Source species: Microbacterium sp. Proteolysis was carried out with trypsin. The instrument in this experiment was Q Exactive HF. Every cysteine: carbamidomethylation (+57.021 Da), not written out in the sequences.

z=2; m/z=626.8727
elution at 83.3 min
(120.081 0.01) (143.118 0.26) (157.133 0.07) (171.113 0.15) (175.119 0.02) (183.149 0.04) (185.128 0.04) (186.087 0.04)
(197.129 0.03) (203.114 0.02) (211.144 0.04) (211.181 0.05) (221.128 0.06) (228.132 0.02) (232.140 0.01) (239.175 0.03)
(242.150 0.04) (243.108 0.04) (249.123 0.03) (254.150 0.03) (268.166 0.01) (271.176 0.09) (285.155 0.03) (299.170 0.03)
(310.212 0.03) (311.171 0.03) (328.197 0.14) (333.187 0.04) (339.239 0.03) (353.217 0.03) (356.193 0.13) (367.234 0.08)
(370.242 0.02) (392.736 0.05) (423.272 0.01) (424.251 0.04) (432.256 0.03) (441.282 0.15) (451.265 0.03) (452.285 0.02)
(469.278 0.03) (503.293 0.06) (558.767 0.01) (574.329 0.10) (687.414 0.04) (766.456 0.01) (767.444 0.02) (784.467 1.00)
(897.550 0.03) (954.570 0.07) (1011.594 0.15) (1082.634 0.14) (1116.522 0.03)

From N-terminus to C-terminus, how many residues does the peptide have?
Residues: 14.

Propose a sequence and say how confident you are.
GIAGGLPLAAVTGR - firm, 99%

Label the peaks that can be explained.
y1 = 175.12, y2 = 232.14, y3 = 333.19, y4 = 432.26, y5 = 503.29, y6 = 574.33, y7 = 687.41, y8 = 784.47, y8(2+) = 392.74, y9 = 897.55, y10 = 954.57, y11 = 1011.59, y12 = 1082.63, b2 = 171.11, b3 = 242.15, b4 = 299.17, b5 = 356.19, b6 = 469.28, y8-18 = 766.46, y8-17 = 767.44, b6-18 = 451.27, a2 = 143.12, a4 = 271.18, a5 = 328.20, a6 = 441.28, int. IA-28 = 157.13, int. LP-28 = 183.15, int. IA = 185.13, int. AGG = 186.09, int. LP = 211.14, int. GGL = 228.13, int. GLP = 268.17, int. PLAA = 353.22, int. PLAAV = 452.29

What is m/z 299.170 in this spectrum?
The peak at m/z 299.170 comes from b4, that is, the first 4 residues (GIAG), charge 1+.

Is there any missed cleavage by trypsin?
The peptide contains none.

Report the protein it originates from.
(S)-3-amino-2-methylpropionate transaminase (gabT, A0A2T7WXJ3, Microbacterium testaceum), residues 323 to 336 (not unique: other genes encoding it, 3).